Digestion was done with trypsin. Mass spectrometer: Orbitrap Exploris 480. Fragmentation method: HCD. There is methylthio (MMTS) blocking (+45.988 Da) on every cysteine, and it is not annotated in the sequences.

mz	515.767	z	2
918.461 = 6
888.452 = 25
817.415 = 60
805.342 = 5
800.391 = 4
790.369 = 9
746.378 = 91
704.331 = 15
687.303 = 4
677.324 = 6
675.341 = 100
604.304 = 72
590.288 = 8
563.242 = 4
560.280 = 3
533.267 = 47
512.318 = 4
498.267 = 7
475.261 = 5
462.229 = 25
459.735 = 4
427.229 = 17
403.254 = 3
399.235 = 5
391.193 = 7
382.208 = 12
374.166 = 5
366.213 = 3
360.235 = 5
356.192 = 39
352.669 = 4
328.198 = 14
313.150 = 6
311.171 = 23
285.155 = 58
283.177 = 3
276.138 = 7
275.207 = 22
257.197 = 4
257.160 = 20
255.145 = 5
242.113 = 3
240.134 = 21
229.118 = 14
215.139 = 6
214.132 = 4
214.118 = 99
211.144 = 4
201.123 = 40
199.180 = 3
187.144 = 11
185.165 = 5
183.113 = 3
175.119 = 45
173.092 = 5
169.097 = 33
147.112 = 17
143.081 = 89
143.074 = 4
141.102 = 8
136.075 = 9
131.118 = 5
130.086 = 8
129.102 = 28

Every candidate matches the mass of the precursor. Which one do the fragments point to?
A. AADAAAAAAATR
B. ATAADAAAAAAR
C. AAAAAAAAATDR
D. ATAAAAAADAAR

C, sequence AAAAAAAAATDR.

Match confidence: near certain
Labelled peaks:
y1 175.119
y3 391.193
y4 462.229
y5 533.267
y6 604.304
y7 675.341
y8 746.378
y9 817.415
y10 888.452
b2 143.081
b3 214.118
b4 285.155
b5 356.192
b6 427.229
b7 498.267
y3-NH3 374.166
y9-NH3 800.391
a4 257.160
a5 328.198
a6 399.235
internal-AT 173.092